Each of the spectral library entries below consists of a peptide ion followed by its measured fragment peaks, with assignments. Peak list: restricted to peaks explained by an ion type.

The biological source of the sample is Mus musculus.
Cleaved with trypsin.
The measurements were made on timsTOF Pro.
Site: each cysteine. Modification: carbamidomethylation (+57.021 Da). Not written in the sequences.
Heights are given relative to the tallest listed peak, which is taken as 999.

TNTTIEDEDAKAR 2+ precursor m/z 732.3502
299.135 81 b3-18
400.184 209 b4-18
418.193 80 b4
513.266 88 b5-18
642.307 84 b6-18
689.354 190 y6
723.345 158 parent-18(2+)
804.380 531 y7
933.425 999 y8
1046.514 414 y9
1147.562 620 y10
1230.592 117 y11-18
1248.609 634 y11
1345.634 210 y12-17
Confidence: 99%